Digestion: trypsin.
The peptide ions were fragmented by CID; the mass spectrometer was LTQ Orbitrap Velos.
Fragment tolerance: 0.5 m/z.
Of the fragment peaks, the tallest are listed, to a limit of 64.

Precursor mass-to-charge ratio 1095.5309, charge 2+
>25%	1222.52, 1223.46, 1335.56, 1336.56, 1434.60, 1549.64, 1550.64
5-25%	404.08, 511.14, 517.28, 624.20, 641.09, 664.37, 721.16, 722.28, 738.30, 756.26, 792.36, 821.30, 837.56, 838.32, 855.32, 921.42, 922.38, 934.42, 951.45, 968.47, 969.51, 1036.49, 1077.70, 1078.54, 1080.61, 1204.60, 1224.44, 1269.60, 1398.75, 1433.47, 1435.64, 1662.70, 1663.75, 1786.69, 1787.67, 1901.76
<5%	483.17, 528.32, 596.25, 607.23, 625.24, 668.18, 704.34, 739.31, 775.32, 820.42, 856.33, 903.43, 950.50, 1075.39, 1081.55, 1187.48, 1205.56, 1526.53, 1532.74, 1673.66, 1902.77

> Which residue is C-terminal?
K = lysine.

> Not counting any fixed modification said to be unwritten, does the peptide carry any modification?
No, nothing to report.

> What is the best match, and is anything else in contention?
LGENNIDVLEGDEQFIDAAK
Probability: 0.99

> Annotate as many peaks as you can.
404.08 (y4) | 517.28 (y5) | 664.37 (y6) | 792.36 (y7) | 921.42 (y8) | 1036.49 (y9) | 1222.52 (y11) | 1335.56 (y12) | 668.18 (y12²⁺) | 1434.60 (y13) | 1549.64 (y14) | 1662.70 (y15) | 641.09 (b6) | 756.26 (b7) | 855.32 (b8) | 968.47 (b9) | 1269.60 (b12) | 1526.53 (b14) | 1673.66 (b15) | 1786.69 (b16) | 1901.76 (b17) | 903.43 (y8-H2O) | 1075.39 (y10-H2O) | 1532.74 (y14-NH3) | 511.14 (b5-NH3) | 624.20 (b6-NH3) | 738.30 (b7-H2O) | 838.32 (b8-NH3) | 950.50 (b9-H2O) | 951.45 (b9-NH3) | 625.24 (b6-NH3+i) | 856.33 (b8+i) | 922.38 (y8+i) | 969.51 (b9+i) | 1223.46 (y11+i) | 1336.56 (y12+i) | 1435.64 (y13+i) | 1550.64 (y14+i) | 1663.75 (y15+i) | 1787.67 (b16+i) | 1902.77 (b17+i)

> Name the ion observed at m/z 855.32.
Assignment for m/z 855.32: b8, i.e. the first 8 residues (LGENNIDV), charge 1+.

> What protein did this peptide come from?
trypsin (PRSS2, A0A4X1UYH1), residues 73 to 92.